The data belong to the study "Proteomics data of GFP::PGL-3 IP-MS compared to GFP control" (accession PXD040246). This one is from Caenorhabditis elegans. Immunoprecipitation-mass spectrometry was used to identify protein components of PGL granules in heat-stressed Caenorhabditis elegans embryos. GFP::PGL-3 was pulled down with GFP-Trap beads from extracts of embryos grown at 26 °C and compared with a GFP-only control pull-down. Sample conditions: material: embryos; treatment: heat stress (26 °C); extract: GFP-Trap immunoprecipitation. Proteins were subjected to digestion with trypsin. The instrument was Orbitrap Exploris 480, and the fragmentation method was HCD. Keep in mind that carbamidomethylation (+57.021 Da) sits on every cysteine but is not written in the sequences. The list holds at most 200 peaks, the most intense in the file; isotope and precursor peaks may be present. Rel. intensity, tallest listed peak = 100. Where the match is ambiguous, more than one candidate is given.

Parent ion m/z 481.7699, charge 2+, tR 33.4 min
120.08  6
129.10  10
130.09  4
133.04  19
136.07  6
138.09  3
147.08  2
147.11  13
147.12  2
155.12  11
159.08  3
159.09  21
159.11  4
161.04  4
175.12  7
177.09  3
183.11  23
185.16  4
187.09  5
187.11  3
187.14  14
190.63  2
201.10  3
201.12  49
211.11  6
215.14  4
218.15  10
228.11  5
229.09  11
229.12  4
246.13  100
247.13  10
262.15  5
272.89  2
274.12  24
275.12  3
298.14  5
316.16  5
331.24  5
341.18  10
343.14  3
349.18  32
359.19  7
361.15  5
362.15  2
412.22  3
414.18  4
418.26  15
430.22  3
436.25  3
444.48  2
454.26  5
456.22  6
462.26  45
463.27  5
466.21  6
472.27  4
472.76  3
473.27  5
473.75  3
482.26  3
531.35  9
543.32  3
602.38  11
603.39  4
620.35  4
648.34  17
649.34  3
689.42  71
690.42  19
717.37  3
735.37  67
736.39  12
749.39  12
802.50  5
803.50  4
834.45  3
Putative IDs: {"CLSAISLAK": "very strong, 99%"}
Calculated mass: 961.5267 Da
Error: -1.5 ppm
Species: Caenorhabditis elegans
Matched peaks: y1 147.11, y2 218.15, y3 331.24, y4 418.26, y5 531.35, y6 602.38, y7 689.42, y8 802.50, b2 274.12, b3 361.15, y1-H2O 129.10, y1-NH3 130.09, y2-NH3 201.12, b3-H2O 343.14, b4-H2O 414.18, a1 133.04, a2 246.13, precursor-H2O++ 472.76, int SA 159.08, int SAIS 359.19, a2 isotope 247.13, b2 isotope 275.12, y7 isotope 690.42, y8 isotope 803.50